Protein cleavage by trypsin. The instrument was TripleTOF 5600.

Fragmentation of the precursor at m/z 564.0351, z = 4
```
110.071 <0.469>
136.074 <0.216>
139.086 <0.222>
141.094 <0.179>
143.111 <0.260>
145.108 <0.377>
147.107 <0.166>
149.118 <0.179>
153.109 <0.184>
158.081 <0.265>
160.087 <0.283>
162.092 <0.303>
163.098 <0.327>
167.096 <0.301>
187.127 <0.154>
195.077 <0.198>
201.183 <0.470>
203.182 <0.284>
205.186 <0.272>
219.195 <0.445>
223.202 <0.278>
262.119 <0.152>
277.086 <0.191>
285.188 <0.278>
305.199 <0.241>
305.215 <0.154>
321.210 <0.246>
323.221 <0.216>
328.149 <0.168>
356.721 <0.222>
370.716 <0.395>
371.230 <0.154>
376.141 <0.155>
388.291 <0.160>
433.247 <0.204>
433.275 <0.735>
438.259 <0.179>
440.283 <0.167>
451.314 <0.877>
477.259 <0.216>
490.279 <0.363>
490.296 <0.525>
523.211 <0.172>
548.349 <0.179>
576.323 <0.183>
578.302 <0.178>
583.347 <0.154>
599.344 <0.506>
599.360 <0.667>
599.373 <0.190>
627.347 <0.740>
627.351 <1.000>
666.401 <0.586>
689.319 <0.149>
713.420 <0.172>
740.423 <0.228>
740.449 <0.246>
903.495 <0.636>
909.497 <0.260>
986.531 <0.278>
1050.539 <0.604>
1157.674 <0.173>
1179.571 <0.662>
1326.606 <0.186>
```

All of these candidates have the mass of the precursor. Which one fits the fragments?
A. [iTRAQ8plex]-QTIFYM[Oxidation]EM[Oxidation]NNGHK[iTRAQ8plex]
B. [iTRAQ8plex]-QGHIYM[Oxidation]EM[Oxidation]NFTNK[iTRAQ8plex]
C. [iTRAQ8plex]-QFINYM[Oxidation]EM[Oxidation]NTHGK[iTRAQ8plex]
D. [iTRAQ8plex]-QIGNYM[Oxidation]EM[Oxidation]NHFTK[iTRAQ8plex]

(B)
For the b and y ions, the match counts are 2 for A, 11 for B, 2 for C and 2 for D.

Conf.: firm
Peak identities: 110.071 [Imm-H], 136.074 [Imm-Y], 262.119 [int(NF)], 277.086 [int(M[Oxidation]E)], 370.716 [b4++], 433.275 [b1], 451.314 [y1], 490.296 [b2], 599.360 [a3], 627.351 [b3], 666.401 [y3], 740.423 [b4], 903.495 [b5], 909.497 [y5-H2O], 986.531 [b6-CH4SO], 1050.539 [b6], 1179.571 [b7], 1326.606 [b8]